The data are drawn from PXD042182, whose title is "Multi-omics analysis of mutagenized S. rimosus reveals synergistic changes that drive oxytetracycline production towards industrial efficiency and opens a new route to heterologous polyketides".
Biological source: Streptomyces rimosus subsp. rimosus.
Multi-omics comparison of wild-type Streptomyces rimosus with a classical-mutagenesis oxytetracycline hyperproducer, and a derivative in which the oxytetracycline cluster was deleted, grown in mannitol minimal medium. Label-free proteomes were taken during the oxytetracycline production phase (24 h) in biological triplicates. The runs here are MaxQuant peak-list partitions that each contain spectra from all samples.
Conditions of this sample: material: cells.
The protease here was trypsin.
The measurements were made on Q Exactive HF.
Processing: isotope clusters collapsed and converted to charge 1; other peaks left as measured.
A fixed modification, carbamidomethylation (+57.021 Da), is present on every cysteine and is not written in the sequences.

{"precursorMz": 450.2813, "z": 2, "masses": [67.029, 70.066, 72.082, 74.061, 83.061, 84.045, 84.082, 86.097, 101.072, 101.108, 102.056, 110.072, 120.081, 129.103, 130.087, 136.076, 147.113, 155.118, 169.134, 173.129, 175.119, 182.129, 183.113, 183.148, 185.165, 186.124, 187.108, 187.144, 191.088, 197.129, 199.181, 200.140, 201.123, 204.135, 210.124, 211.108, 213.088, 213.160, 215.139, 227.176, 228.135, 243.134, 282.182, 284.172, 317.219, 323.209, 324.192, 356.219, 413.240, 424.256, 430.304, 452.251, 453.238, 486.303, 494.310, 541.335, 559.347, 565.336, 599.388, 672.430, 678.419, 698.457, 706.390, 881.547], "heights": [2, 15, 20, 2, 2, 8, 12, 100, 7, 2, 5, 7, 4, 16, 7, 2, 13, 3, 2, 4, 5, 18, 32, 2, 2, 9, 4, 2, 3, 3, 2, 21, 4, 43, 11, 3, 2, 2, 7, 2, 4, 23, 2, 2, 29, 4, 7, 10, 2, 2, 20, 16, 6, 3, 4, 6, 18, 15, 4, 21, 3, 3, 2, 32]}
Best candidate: QVLEILGK (99%)
Mods: none | Precursor error: -0.8 ppm | Intensity explained: 74% | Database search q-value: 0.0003 | Protein: DUF3140 domain-containing protein (SRIMR7_38495, A0ABY3ZE10) | Taxon: Streptomyces rimosus | Order not shown by the fragments: Q1-V2
Explained peaks: Imm-V 72.082 | Imm-E-H2O 84.045 | Imm-K-NH3 84.082 | Imm-L/I 86.097 | a1 101.072 | Imm-K 101.108 | Imm-E 102.056 | y1-H2O 129.103 | y1-NH3 130.087 | y1 147.113 | internal VL-CO 185.165 | y2-H2O 186.124 | y2-NH3 187.108 | internal IL-CO 199.181 | a2 200.140 | y2 204.135 | b2-H2O 210.124 | b2-NH3 211.108 | internal VL 213.160 | internal LE-CO 215.139 | internal IL 227.176 | b2 228.135 | internal LE 243.134 | y3 317.219 | b3-H2O 323.209 | b3-NH3 324.192 | internal LEI 356.219 | internal EILG 413.240 | y4 430.304 | b4-H2O 452.251 | b4-NH3 453.238 | y5-H2O 541.335 | y5 559.347 | b5-H2O 565.336 | y6 672.430 | b6-H2O 678.419